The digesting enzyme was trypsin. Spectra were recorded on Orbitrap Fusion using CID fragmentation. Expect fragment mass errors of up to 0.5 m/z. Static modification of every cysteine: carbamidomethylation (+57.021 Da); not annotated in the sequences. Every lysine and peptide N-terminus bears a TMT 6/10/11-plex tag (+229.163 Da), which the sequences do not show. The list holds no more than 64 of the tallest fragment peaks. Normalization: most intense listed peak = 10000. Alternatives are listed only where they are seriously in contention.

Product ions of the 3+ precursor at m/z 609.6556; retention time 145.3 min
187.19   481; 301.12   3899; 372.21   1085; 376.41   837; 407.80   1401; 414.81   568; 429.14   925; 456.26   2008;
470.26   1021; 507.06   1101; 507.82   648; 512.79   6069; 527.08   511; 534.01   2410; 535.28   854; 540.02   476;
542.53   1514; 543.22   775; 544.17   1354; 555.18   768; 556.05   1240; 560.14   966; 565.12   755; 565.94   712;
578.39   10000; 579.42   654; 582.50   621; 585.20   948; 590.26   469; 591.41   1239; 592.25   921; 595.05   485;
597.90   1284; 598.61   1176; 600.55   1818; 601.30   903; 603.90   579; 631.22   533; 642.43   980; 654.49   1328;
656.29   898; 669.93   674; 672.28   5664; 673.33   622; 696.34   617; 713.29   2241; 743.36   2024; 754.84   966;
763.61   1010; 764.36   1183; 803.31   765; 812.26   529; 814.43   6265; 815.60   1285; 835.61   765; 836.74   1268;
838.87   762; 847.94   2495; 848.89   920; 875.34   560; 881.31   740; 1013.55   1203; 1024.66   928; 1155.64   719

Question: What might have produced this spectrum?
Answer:
1) ELSLAAPLMGADQPAN | confident, 99%

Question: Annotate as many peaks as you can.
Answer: 301.12: y3, 372.21: b5^2, 407.80: b6^2, 429.14: y4, 456.26: b7^2, 512.79: b8^2, 527.08: y5-NH3, 544.17: y5, 578.39: b9^2, 597.90: b10-H2O^2, 642.43: b11^2, 672.28: y7, 673.33: y7 iso1, 743.36: b5, 754.84: b13-H2O^2, 764.36: b13^2, 803.31: y8, 814.43: b6, 815.60: b6 iso1, 838.87: b15-H2O^2, 847.94: b15^2, 1013.55: y10, 1024.66: b8, 1155.64: b9

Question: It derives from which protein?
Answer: Cell adhesion protein byn-1 (PAPYR_10882, A0ABQ8U7N8), residues 471 to 486.

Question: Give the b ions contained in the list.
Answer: b5, b6, b7, b8, b9, b11, b13 and b15.